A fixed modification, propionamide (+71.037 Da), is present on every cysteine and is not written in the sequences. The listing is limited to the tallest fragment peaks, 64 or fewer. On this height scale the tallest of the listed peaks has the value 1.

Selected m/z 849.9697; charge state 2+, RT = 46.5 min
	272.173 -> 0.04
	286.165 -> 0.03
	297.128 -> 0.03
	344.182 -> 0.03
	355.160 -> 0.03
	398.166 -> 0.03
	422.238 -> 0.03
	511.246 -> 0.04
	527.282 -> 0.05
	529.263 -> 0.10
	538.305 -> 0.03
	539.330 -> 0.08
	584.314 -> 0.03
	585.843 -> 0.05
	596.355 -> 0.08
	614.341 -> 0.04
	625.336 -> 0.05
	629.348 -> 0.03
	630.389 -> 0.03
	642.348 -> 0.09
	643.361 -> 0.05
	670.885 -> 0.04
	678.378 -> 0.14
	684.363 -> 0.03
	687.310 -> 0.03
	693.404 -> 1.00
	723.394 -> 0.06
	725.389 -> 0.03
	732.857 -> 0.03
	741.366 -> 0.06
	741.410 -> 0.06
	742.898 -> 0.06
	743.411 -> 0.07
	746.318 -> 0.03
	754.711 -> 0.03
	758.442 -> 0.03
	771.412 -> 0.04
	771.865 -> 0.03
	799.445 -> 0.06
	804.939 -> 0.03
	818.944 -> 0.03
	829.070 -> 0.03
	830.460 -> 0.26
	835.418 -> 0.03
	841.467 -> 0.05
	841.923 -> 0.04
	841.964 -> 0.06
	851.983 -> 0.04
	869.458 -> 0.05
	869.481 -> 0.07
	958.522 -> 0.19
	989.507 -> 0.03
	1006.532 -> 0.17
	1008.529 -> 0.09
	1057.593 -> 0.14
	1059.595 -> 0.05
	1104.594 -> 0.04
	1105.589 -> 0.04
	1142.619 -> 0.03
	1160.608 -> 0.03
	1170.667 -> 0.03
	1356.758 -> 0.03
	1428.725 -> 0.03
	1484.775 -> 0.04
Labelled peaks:
y2 272.173
b3 344.182
PGPGI internal 422.238
b5-H2O 511.246
b5 529.263
y5 539.330
y11++ 585.843
y6 596.355
b6 642.348
y13++ 678.378
y7 693.404
b7-H2O 723.394
b7 741.410
y14++ 742.898
y15++ 799.445
y8 830.460
precursor-NH3++ 841.467
precursor-NH3++ isotope 841.964
b8 869.481
y9 958.522
b9-NH3 989.507
b9 1006.532
y10 1057.593
b11 1160.608
y11 1170.667
y14 1484.775
Top candidate: TLEGQLVQHPGPGIPR (very strong, 99%)
Modified residues: none | Monoisotopic mass: 1697.9213 Da | Precursor error: +2.1 ppm | Bond coverage: 11 of 15 | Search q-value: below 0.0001 | From protein: Unconventional myosin-XVIIIa (MYO18A, Q92614) | Protein positions: 171-186 | Observed mass: 1697.925 Da | Residues whose order the peaks leave open: G4-Q5, P12-I14, P15-R16

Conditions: The sample comes from Homo sapiens. Recorded for this sample: material: cerebral cortex; clinical group: chronic traumatic encephalopathy; extract: sarkosyl-insoluble fraction. Enzyme used for proteolysis: trypsin. Spectra from timsTOF Pro.